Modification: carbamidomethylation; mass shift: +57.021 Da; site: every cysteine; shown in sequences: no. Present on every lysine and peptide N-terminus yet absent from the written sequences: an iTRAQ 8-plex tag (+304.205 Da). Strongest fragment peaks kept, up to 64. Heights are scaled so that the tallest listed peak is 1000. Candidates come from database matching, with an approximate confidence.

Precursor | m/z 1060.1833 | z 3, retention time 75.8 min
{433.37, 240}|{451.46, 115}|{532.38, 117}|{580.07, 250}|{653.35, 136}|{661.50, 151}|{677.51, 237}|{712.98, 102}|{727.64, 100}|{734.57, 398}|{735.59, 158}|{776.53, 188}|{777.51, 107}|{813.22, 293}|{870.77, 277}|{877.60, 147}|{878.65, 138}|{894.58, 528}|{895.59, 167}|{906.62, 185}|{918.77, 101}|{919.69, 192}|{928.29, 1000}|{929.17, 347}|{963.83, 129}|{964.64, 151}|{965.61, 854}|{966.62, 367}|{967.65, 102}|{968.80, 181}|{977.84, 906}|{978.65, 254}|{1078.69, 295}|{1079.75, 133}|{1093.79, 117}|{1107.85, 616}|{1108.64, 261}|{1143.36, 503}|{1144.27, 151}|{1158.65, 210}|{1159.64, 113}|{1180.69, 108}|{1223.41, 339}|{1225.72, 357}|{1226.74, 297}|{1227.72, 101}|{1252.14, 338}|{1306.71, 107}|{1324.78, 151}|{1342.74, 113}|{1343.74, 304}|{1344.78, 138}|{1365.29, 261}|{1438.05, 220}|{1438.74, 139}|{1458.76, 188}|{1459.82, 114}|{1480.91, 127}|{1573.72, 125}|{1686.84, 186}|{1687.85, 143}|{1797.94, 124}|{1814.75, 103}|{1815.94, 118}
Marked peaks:
- y1, 451.46
- y3, 677.51
- y4, 734.57
- y5, 894.58
- y6, 965.61
- y7, 1078.69
- y8, 1225.72
- y9, 1324.78
- b1, 433.37
- b2, 532.38
- b5, 906.62
- b7, 1158.65
- b7(2+), 580.07
- b8(2+), 653.35
- b11(2+), 813.22
- b12(2+), 870.77
- b13(2+), 928.29
- b14(2+), 977.84
- b16(2+), 1107.85
- b17(2+), 1143.36
- b18(2+), 1223.41
- y9-H2O, 1306.71
- b4-NH3, 776.53
- y4 iso1, 735.59
- b4-NH3 iso1, 777.51
- y5 iso1, 895.59
- y6 iso1, 966.62
- y7 iso1, 1079.75
- b7 iso1, 1159.64
- y8 iso1, 1226.74
Interpretation: QVTCLHDFFGDDDVFIACGPEK (confidence 99%)
PTMs: only the fixed ones; Molecular formula: C127[13C]14H212N34[15N]2O43S2; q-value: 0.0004; Measured neutral mass: 3177.528 Da; Residues the ladder does not order: T3-L5, H6-D7, F9-D11, P20-E21

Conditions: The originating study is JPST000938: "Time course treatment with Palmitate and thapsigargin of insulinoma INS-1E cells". Sample species: Rattus rattus. Sample conditions: material: INS-1E insulinoma cells; strain: INS-1E. The digesting enzyme was trypsin. Setup: LTQ Orbitrap Velos, CID. Fragment masses are of low resolution, good to about 0.5 m/z.